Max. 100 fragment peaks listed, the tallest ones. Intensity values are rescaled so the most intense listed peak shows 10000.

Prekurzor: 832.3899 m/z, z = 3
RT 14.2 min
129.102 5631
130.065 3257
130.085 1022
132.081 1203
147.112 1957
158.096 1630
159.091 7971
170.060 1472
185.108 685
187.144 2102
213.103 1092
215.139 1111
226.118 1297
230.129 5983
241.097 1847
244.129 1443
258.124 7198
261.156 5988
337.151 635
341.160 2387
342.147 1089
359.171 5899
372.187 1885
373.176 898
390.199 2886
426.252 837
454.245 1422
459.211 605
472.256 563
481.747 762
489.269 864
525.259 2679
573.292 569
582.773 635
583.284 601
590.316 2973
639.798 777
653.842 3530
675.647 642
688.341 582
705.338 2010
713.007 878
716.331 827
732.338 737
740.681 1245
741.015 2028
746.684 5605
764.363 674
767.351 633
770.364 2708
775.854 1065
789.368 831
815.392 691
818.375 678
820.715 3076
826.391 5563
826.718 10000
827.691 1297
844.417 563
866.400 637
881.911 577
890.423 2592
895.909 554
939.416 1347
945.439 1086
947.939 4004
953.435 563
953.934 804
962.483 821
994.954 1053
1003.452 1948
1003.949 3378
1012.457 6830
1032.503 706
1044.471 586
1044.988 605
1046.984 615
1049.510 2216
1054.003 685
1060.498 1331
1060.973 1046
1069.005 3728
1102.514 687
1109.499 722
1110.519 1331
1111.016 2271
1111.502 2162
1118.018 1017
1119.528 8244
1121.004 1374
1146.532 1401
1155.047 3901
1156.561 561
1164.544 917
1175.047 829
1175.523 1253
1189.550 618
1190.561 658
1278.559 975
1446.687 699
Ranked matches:
- WATIEDKTSGQNDSKEDTVENK (99%)
Mods: none; Precursor mass error: +0.8 ppm; Share of listed intensity explained: 78%; Backbone bonds with an ion: 19 of 21; Measured neutral mass: 2494.148 Da; Residues the ladder does not order: G10-Q11, K15-E16
Matched peaks: 147.112 (y1 +K); 261.156 (y2 +N); 390.199 (y3 +E); 489.269 (y4 +V); 590.316 (y5 +T); 705.338 (y6 +D); 962.483 (y8 +KE); 481.747 (y8++); 1049.510 (y9 +S); 525.259 (y9++); 1164.544 (y10 +D); 582.773 (y10++); 639.798 (y11++ +N); 732.338 (y13++ +GQ); 775.854 (y14++ +S); 890.423 (y16++ +KT); 947.939 (y17++ +D); 1012.457 (y18++ +E); 1069.005 (y19++ +I); 713.007 (y19+++); 1119.528 (y20++ +T); 746.684 (y20+++); 1155.047 (y21++ +A); 770.364 (y21+++); 258.124 (b2 +WA); 359.171 (b3 +T); 472.256 (b4 +I); 716.331 (b6 +ED); 844.417 (b7 +K); 1032.503 (b9 +TS); 767.351 (b14++); 895.909 (b16++ +KE); 953.435 (b17++ +D); 1003.949 (b18++ +T); 1118.018 (b20++ +VE); 1175.047 (b21++ +N); 129.102 (y1-H2O); 130.085 (y1-NH3); 244.129 (y2-NH3); 372.187 (y3-H2O); 373.176 (y3-NH3); 573.292 (y5-NH3); 945.439 (y8-NH3); 1146.532 (y10-H2O); 881.911 (y16-NH3++); 939.416 (y17-NH3++); 1003.452 (y18-H2O++); 1060.498 (y19-NH3++); 1110.519 (y20-H2O++); 1111.016 (y20-NH3++); 341.160 (b3-H2O); 454.245 (b4-H2O); 583.284 (b5-H2O); 994.954 (b18-H2O++); 1044.471 (b19-H2O++); 1044.988 (b19-NH3++); 1109.499 (b20-NH3++); 230.129 (a2); 826.391 (p-H2O+++); 826.718 (p-NH3+++); 187.144 (TI-CO internal); 215.139 (TI internal); 459.211 (TIED internal); 159.091 (Imm-W); 953.934 (b17++ M+1)

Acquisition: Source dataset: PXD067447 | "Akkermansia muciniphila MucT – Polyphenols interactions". Organism(s): Akkermansia muciniphila ATCC BAA-835. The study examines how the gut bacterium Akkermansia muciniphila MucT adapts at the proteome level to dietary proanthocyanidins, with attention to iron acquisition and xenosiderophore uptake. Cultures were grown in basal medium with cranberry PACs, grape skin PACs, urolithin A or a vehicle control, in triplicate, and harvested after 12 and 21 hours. Sample conditions: strain: MucT (ATCC BAA-835); material: cells; medium: basal medium; treatment: vehicle control; time: 21 h. Enzymatic digestion was performed using trypsin. Instrument and fragmentation method: Orbitrap Exploris 480, HCD.